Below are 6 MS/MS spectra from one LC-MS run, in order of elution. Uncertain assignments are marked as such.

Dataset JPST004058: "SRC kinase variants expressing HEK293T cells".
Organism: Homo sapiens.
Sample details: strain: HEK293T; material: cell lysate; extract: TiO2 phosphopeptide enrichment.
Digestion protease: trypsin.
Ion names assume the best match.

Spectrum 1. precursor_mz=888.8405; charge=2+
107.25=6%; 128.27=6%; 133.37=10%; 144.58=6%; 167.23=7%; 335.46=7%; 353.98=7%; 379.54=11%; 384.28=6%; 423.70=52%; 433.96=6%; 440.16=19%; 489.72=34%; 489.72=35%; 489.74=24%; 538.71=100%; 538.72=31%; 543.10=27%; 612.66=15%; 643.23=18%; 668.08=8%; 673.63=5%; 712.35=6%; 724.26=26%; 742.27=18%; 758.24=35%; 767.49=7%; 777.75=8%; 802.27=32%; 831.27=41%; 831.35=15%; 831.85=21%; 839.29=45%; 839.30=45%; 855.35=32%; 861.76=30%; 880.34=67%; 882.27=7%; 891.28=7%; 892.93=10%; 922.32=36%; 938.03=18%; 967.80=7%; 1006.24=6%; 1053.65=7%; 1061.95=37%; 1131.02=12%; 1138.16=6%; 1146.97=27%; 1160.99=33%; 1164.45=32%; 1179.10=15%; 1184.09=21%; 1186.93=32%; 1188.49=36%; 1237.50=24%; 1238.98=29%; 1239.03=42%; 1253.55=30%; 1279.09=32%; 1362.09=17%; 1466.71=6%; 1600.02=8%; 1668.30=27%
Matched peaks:
m/z 724.26: b6-H2O
m/z 742.27: b6
m/z 855.35: b7
m/z 880.34: precursor-NH3 2+
m/z 922.32: y7
m/z 1164.45: y9
Match: S(+79.97)RSTTELDDY(+79.97)STNK
Chance of being right: 35%
Other possibilities: SRS(+79.97)TTELDDY(+79.97)STNK, 15%; SRST(+79.97)TELDDY(+79.97)STNK, 5%; something else, 45%
Localization is not certain.

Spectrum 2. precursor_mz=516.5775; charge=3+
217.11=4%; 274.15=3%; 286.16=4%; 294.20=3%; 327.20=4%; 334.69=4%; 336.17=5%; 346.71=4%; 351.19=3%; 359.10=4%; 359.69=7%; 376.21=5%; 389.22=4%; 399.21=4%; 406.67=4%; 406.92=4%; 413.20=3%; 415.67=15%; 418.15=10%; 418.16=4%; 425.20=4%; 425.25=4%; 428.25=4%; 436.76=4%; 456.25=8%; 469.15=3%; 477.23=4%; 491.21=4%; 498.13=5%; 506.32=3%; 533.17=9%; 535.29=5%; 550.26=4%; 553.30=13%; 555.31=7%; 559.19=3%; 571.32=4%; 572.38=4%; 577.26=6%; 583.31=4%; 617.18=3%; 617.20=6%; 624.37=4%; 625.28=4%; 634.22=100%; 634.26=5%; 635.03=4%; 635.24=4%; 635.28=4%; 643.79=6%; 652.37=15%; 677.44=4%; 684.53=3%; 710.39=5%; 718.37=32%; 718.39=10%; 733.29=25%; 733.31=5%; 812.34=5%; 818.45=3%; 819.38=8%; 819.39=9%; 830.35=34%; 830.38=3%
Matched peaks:
m/z 286.16: b5-H2O 2+
m/z 327.20: internal KPT
m/z 359.69: b6 2+
m/z 399.21: b7-H2O 2+
m/z 406.67: y6-H2O 2+
m/z 415.67: y6 2+
m/z 418.15: y2
m/z 456.25: internal KPTE
m/z 533.17: y3
m/z 571.32: b5-H2O
m/z 617.20: y4-NH3
m/z 634.22: y4
m/z 718.37: b6
m/z 733.29: y5
m/z 812.34: y6-H2O
m/z 830.35: y6
Match: YVKPTEPVTDY(+79.97)R
Chance of being right: 90%
Mods: phosphorylation on Y11

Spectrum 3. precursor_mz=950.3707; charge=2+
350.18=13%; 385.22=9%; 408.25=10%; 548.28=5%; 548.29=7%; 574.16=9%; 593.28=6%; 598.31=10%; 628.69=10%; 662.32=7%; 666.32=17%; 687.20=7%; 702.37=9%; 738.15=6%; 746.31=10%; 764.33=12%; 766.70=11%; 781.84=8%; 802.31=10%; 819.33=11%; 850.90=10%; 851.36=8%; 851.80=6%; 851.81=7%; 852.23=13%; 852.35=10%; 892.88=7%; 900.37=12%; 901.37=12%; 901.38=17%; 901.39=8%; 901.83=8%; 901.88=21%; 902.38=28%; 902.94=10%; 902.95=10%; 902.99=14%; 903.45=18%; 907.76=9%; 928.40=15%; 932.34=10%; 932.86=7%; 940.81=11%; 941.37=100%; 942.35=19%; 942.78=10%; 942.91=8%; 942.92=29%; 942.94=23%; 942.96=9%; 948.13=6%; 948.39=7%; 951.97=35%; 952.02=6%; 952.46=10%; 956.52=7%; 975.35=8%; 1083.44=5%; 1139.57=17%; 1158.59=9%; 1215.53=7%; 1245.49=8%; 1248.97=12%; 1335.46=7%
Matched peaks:
m/z 548.28: y4
m/z 687.20: b5
m/z 764.33: y13 2+
m/z 901.38: precursor-H3PO4 2+
m/z 901.88: precursor-H3PO4 2+ 13C
m/z 902.38: precursor-H3PO4 2+ 13C2
m/z 928.40: y7
m/z 941.37: precursor-H2O 2+
m/z 1083.44: y9-NH3
Match: EY(+79.97)AENIGDGRS(+79.97)PEFR
Chance of being right: 90%
Mods: phosphorylation on Y2 and phosphorylation on S11

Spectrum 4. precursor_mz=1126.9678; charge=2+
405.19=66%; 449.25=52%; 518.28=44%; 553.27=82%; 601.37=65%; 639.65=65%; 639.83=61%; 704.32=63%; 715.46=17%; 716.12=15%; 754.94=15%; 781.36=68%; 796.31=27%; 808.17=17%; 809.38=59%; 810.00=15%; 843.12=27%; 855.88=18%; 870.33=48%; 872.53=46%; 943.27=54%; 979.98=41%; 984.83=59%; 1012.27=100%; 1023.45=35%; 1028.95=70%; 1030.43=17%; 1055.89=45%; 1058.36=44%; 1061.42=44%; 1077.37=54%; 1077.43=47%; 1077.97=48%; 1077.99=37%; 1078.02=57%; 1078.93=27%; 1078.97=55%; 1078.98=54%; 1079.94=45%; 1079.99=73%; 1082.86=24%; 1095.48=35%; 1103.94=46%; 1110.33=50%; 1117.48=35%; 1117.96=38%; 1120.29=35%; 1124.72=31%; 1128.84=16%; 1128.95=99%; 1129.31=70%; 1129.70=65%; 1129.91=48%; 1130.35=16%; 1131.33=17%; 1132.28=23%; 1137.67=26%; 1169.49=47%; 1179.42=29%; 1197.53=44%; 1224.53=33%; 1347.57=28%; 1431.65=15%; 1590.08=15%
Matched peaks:
m/z 405.19: y3
m/z 518.28: y4
m/z 553.27: b6
m/z 796.31: b7
m/z 1077.99: precursor-H3PO4 2+
m/z 1095.48: b10
m/z 1117.96: precursor-H2O 2+
m/z 1224.53: b11
Match: AVTSGHY(+79.97)VLSES(+79.97)QSELEEK
Chance of being right: 80%
Other possibilities: AVTSGHY(+79.97)VLSESQS(+79.97)ELEEK, 10%
Localization is not certain.

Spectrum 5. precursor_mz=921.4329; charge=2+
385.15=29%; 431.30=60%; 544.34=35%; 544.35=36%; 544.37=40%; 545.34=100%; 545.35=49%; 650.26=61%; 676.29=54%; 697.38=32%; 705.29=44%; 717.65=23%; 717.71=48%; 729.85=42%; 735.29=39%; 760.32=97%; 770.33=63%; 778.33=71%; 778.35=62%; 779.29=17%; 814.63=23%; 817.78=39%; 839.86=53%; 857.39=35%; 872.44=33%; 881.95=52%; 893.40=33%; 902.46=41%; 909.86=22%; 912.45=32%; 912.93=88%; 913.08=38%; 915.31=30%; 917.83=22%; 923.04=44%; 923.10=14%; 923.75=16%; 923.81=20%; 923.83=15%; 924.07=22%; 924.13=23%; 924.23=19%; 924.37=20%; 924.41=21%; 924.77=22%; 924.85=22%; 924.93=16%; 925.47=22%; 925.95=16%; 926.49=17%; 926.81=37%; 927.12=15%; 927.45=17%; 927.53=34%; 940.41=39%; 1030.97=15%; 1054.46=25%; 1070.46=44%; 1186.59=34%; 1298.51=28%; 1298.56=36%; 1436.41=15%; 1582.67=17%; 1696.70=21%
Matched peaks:
m/z 544.35: y5
m/z 697.38: b6
m/z 735.29: b12 2+
m/z 839.86: b14-NH3 2+
m/z 872.44: precursor-H3PO4 2+
m/z 902.46: y8
m/z 912.93: precursor-NH3 2+
m/z 940.41: b7
m/z 1054.46: b8
m/z 1298.51: b10
m/z 1582.67: b13
Match: RGPC(+57.02)IIY(+79.97)NEDNGIIK
Chance of being right: 90%
Mods: carbamidomethylation on C4 and phosphorylation on Y7

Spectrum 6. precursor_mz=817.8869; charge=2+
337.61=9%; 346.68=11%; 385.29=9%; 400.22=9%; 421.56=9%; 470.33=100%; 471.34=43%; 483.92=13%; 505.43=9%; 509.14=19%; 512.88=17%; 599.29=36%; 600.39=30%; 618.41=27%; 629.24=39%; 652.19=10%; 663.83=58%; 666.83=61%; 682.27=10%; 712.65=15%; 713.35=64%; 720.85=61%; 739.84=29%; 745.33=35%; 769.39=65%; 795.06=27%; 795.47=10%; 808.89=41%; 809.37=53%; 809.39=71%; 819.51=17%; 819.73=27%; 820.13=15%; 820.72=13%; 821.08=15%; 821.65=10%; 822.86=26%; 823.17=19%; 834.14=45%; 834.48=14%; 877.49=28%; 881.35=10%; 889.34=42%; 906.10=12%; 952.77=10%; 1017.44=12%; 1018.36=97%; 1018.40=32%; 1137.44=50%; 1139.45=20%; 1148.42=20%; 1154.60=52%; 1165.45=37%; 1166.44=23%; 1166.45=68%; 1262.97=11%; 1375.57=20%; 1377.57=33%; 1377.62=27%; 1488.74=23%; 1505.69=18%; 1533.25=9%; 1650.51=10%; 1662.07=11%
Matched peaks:
m/z 470.33: y4
m/z 739.84: y11 2+
m/z 808.89: precursor-H2O 2+
m/z 809.37: precursor-NH3 2+
m/z 809.39: precursor-H2O 2+ 13C
m/z 877.49: y7
m/z 889.34: b6
m/z 1018.36: b7
m/z 1148.42: b8-NH3
m/z 1165.45: b8
m/z 1375.57: b10
m/z 1377.62: y10
Match: RTY(+79.97)EQMEFPLLK
Chance of being right: 98%
Mods: phosphorylation on Y3